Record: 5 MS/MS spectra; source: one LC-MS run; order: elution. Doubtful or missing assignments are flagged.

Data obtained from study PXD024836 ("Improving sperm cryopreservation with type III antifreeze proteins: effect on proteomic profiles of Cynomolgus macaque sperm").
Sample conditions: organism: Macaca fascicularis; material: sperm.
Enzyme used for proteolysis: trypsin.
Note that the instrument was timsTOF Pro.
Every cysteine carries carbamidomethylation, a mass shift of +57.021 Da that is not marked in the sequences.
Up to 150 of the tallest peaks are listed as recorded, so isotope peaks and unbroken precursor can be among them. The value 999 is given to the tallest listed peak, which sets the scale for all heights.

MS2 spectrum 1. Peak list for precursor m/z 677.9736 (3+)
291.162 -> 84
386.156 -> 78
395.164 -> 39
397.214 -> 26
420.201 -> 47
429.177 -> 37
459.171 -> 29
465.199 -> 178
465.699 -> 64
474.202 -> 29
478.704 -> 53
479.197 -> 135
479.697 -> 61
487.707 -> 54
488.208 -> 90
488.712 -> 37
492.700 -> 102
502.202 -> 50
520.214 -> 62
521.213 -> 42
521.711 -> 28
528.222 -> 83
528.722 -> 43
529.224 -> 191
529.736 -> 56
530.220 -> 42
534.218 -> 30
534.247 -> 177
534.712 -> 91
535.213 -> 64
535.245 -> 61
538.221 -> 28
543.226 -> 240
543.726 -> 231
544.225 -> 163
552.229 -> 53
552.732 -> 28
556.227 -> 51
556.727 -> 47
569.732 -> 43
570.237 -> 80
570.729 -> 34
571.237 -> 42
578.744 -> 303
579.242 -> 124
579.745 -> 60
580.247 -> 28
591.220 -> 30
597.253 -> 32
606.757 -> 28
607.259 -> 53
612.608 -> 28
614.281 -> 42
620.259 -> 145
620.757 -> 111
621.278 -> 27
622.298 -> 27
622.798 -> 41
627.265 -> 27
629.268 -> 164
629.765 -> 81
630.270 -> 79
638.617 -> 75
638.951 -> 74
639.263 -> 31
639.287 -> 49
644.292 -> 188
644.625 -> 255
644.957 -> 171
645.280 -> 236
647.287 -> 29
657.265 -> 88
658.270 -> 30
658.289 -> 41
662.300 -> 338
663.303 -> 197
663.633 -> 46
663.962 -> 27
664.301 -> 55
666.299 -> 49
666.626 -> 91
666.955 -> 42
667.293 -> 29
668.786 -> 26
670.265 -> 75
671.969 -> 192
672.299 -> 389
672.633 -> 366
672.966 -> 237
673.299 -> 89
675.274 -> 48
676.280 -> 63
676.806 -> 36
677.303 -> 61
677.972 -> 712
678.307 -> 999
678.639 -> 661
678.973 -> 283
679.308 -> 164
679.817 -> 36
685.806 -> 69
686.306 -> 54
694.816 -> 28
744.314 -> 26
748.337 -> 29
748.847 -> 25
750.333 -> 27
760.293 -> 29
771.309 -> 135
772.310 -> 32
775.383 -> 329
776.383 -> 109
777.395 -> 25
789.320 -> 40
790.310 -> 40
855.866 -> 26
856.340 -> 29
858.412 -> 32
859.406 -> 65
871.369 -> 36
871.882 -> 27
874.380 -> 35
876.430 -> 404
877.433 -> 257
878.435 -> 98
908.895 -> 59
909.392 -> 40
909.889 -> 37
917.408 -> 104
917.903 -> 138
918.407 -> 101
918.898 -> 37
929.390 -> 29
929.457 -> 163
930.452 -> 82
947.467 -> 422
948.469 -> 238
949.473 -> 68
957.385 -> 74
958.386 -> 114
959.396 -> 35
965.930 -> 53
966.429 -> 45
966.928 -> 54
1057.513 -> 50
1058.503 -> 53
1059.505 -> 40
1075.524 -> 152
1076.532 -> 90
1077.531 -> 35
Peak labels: none
Matches: unknown
Observed mass: 2030.899 Da

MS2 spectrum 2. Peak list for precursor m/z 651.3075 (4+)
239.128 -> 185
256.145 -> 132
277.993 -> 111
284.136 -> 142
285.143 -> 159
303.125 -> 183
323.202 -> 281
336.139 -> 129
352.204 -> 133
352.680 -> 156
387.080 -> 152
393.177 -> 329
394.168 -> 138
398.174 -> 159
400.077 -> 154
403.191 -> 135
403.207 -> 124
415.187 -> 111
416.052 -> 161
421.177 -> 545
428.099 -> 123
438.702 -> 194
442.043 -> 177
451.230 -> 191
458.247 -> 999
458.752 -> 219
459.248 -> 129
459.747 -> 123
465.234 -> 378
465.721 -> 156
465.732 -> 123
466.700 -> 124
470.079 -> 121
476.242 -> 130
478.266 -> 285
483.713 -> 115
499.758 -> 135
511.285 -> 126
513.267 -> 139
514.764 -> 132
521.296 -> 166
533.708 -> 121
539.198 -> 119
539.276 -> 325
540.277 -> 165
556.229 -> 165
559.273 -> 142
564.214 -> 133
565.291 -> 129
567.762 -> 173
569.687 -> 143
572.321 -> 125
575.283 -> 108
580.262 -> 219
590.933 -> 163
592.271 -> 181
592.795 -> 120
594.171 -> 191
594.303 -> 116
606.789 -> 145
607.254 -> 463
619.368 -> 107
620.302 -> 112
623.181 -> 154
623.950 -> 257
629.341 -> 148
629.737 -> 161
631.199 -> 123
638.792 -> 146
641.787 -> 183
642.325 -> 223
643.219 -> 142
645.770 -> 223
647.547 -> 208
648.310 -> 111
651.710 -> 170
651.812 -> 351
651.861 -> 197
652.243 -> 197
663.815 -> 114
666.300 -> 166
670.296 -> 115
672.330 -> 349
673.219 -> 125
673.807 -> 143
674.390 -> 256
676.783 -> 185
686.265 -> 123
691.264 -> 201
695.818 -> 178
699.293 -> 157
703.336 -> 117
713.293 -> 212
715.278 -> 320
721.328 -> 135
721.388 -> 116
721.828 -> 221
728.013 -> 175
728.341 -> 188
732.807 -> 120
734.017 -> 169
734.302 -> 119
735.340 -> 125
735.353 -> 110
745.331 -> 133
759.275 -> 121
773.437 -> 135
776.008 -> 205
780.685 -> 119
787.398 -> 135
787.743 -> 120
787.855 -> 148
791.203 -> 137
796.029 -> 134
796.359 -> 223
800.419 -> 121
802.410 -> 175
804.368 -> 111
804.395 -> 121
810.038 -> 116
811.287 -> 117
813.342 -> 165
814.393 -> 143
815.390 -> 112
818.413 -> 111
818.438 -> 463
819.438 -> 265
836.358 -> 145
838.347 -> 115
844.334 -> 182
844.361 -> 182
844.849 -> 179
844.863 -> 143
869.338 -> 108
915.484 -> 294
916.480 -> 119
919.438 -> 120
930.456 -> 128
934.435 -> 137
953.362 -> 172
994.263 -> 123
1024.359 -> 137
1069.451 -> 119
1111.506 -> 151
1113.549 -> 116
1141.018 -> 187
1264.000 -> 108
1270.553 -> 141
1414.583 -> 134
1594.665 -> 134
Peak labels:
* 478.266 = y4
* 721.388 = y6 +KD
* 818.438 = y7 +P
* 915.484 = y8 +P
* 458.247 = y8^2
* 638.792 = y11^2 +DMD
* 695.818 = y12^2 +N
* 590.933 = y15^3 +PPW
* 934.435 = y16^2 +P
* 728.013 = y18^3 +WK
* 421.177 = b4
* 607.254 = b5 +W
* 735.353 = b6 +K
* 465.234 = b8^2 +PP
* 606.789 = b10^2 +PW
* 663.815 = b11^2 +N
* 721.328 = b12^2 +D
* 844.361 = b14^2 +MD
* 575.283 = y5-H2O
* 352.680 = y6-NH3^2
* 800.419 = y7-H2O
* 814.393 = b7-H2O
* 323.202 = KPP internal
* 539.276 = PPKDT internal
* 672.330 = PKDTMV internal
* 458.752 = y8^2 isotope
* 465.732 = b8^2 isotope
* 540.277 = PPKDT internal isotope
* 721.828 = b12^2 isotope
* 815.390 = b7-H2O isotope
* 819.438 = y7 isotope
* 844.863 = b14^2 isotope
* 916.480 = y8 isotope
Matches: {"[-18.0106]-ETAHWKPPPWNDMDPPKDTMVK": 0.35, "something unlisted": 0.65}
Observed mass: 2601.201 Da

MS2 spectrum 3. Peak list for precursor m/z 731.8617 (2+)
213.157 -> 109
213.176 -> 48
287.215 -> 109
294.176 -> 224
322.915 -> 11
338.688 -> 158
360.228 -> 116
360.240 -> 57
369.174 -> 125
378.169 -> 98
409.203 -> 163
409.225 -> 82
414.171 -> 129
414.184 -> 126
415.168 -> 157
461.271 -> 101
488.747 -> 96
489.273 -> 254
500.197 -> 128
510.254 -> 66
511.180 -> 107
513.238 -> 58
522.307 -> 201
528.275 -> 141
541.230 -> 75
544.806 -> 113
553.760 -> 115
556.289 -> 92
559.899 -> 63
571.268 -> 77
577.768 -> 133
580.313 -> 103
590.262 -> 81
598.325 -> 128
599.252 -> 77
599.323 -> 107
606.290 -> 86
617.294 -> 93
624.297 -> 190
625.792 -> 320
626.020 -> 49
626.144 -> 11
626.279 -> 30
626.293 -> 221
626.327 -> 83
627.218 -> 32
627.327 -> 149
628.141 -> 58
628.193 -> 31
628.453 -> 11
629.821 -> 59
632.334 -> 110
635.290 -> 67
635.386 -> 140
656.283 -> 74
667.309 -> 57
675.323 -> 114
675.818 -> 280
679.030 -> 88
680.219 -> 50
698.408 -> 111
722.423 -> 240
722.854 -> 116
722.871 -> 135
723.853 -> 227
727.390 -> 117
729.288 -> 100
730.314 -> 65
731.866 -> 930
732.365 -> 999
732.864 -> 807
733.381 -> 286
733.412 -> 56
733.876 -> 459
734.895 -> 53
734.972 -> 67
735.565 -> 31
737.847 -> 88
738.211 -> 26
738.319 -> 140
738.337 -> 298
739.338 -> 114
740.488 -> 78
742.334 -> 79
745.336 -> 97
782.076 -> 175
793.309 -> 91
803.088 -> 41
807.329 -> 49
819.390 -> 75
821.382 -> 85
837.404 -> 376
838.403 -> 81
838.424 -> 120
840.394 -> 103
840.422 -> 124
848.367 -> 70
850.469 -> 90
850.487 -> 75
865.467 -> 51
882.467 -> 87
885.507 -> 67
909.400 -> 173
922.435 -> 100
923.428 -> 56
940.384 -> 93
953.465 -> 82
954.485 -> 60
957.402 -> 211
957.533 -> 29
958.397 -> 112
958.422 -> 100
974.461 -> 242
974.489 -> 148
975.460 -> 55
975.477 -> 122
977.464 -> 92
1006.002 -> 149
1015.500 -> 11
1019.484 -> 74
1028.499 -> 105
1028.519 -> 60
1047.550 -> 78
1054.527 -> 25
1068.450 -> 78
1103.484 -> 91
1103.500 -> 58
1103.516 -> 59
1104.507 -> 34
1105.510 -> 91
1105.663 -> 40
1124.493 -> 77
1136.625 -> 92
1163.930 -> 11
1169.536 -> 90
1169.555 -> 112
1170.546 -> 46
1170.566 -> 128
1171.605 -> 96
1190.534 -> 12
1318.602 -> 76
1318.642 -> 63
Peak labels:
* 294.176 = y2 +FK
* 409.203 = y3 +D
* 510.254 = y4 +T
* 624.297 = y5 +N
* 738.337 = y6 +N
* 837.404 = y7 +V
* 974.461 = y8 +H
* 1103.500 = y9 +E
* 625.792 = y10^2 +F
* 675.323 = y11^2 +V
* 213.157 = b2 +LV
* 360.228 = b3 +F
* 489.273 = b4 +E
* 626.327 = b5 +H
* 953.465 = b8 +VNN
* 1054.527 = b9 +T
* 1169.555 = b10 +D
* 606.290 = y5-H2O
* 819.390 = y7-H2O
* 461.271 = a4
* 722.871 = parent-H2O^2
* 731.866 = parent^2
* 513.238 = VFEH internal
* 732.365 = parent^2 isotope
* 732.864 = parent^2 2nd isotope
* 739.338 = y6 isotope
* 838.403 = y7 isotope
* 975.460 = y8 isotope
* 1104.507 = y9 isotope
* 1170.566 = b10 isotope
Matches: {"LVFEHVNNTDFK": 0.99}
Monoisotopic mass: 1461.7252 Da; Error: -11.2 ppm; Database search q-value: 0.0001; Observed mass: 1461.709 Da

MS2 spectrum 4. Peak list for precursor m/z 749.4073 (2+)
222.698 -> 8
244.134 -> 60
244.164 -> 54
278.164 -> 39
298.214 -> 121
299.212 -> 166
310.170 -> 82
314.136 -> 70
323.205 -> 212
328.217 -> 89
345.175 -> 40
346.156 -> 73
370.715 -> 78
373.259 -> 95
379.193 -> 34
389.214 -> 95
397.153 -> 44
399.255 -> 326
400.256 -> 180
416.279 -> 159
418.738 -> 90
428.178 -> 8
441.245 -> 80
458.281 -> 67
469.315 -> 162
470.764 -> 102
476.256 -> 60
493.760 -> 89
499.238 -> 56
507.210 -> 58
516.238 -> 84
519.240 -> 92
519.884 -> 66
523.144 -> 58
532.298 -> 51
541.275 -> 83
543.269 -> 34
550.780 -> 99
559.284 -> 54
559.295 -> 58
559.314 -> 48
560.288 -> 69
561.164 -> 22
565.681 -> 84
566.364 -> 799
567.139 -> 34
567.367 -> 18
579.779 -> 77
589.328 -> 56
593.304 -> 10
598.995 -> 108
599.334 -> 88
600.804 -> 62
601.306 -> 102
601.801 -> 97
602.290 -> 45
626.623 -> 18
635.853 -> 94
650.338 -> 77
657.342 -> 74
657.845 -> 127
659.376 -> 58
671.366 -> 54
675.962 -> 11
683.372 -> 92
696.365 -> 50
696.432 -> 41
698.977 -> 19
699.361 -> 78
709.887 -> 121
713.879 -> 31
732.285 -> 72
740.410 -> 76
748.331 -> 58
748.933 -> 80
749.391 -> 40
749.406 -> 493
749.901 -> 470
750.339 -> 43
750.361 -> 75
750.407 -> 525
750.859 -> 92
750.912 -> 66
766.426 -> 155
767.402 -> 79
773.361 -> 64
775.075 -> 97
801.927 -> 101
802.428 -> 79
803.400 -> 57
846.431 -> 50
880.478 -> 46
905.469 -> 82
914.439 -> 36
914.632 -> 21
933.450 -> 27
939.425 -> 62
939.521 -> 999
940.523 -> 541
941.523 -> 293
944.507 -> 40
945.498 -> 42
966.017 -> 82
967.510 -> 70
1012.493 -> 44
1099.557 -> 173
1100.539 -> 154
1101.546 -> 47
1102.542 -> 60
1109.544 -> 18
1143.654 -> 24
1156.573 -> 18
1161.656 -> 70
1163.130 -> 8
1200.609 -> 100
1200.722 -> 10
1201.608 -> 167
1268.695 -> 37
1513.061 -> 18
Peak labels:
* 244.164 = y2 +PK
* 469.315 = y4 +PK
* 566.364 = y5 +P
* 939.521 = y8 +PFE
* 1099.557 = y9 +C
* 1200.609 = y10 +T
* 600.804 = y10^2
* 657.342 = y11^2 +L
* 713.879 = y12^2 +I
* 298.214 = b3 +AIL
* 399.255 = b4 +T
* 559.295 = b5 +C
* 803.400 = b7 +PF
* 541.275 = b5-H2O
* 914.439 = b8-H2O
* 740.410 = parent-H2O^2
* 749.406 = parent^2
* 323.205 = PPK internal
* 696.365 = PFEPPK internal
* 400.256 = b4 isotope
* 567.367 = y5 isotope
* 749.901 = parent^2 isotope
* 750.407 = parent^2 2nd isotope
* 750.912 = parent^2 3rd isotope
* 940.523 = y8 isotope
* 941.523 = y8 2nd isotope
Matches: {"AILTCPFEPPKPK": 0.99}
Monoisotopic mass: 1496.8061 Da; Error: -4.1 ppm; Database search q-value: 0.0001; Observed mass: 1496.800 Da

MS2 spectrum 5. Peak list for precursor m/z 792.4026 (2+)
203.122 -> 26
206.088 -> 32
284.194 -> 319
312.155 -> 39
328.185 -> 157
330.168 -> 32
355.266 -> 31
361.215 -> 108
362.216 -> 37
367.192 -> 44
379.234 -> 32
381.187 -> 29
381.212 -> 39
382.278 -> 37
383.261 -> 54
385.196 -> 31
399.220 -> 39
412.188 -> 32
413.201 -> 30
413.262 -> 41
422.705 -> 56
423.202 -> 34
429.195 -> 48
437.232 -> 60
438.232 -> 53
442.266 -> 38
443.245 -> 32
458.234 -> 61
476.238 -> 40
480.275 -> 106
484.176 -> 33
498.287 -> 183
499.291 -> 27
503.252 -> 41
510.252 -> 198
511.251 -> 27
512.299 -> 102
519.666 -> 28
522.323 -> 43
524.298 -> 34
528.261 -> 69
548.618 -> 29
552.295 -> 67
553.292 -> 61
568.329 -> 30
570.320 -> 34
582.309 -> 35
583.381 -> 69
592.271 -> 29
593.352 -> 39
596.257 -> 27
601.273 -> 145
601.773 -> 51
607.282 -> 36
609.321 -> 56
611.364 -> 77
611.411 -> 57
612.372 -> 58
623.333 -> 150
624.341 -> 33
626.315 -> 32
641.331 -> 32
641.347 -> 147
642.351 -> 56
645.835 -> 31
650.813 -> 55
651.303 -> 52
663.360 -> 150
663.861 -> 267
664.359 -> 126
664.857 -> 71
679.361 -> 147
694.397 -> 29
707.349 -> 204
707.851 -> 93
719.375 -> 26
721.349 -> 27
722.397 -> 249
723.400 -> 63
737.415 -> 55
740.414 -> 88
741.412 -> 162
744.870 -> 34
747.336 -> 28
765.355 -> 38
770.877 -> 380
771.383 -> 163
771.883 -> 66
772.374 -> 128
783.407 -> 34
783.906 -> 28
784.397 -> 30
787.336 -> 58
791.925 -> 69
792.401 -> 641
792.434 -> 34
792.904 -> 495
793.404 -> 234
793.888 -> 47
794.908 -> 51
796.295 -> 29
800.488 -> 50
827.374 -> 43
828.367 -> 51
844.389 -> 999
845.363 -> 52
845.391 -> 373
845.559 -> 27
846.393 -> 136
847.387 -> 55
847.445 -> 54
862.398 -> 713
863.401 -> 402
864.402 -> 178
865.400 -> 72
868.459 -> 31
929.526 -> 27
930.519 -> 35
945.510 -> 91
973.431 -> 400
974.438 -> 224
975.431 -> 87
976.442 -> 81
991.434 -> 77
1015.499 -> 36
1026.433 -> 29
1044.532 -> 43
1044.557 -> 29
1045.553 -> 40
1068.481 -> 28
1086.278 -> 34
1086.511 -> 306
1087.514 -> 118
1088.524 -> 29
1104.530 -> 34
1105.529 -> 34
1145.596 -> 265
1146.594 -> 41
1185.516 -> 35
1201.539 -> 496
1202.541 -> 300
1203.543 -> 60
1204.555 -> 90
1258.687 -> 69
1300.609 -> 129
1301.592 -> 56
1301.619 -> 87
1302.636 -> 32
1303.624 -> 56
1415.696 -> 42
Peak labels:
* 361.215 = y3 +SVR
* 476.238 = y4 +D
* 607.282 = y5 +M
* 747.336 = y7 +GT[-18.0106]
* 844.389 = y8 +P
* 973.431 = y9 +E
* 1086.511 = y10 +L
* 1201.539 = y11 +D
* 601.273 = y11^2
* 1300.609 = y12 +V
* 650.813 = y12^2
* 707.349 = y13^2 +L
* 284.194 = b3 +AVL
* 383.261 = b4 +V
* 498.287 = b5 +D
* 611.364 = b6 +L
* 740.414 = b7 +E
* 458.234 = y4-H2O
* 592.271 = y11-H2O^2
* 480.275 = b5-H2O
* 722.397 = b7-H2O
* 355.266 = a4
* 792.401 = parent^2
* 328.185 = LVD internal
* 362.216 = y3 isotope
* 499.291 = b5 isotope
* 601.773 = y11^2 isotope
* 612.372 = b6 isotope
* 707.851 = y13^2 isotope
* 723.400 = b7-H2O isotope
* 792.904 = parent^2 isotope
* 793.404 = parent^2 2nd isotope
* 845.391 = y8 isotope
* 846.393 = y8 2nd isotope
* 974.438 = y9 isotope
* 1087.514 = y10 isotope
* 1088.524 = y10 2nd isotope
* 1202.541 = y11 isotope
* 1203.543 = y11 2nd isotope
* 1301.619 = y12 isotope
Matches: {"AVLVDLEPGT[-18.0106]MDSVR": 0.65, "AVLVDLE[-18.0106]PGTMDSVR": 0.15, "something unlisted": 0.20}
The doubt is over which residue is modified.
Observed mass: 1582.791 Da